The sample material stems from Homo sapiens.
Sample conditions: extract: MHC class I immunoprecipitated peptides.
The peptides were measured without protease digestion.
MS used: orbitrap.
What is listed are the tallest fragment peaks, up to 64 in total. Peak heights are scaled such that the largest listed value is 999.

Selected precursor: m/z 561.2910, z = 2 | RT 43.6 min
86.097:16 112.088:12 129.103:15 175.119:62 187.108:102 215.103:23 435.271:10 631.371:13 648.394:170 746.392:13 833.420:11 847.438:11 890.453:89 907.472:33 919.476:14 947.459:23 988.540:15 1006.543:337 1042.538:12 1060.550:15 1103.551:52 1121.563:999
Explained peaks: 175.119 y1; 435.271 y3; 648.394 y5; 907.472 y8; 1006.543 y9; 215.103 b2; 947.459 b9; 631.371 y5-NH3; 746.392 y6-NH3; 833.420 y7-NH3; 890.453 y8-NH3; 988.540 y9-H2O; 187.108 a2; 1121.563 p; 86.097 L/I immonium; 112.088 R-NH3 immonium
Candidates:
#1 DVGSDGRFLR, very strong
Modifications: none; Elemental formula: C47H76N16O16; Calculated monoisotopic mass: 1120.5625 Da; Error: +4.4 ppm; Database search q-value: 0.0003; Protein match: HLA class I histocompatibility antigen, A alpha chain (HLA-A, P04439); Position in protein: 126-135; Protein's organism: Homo sapiens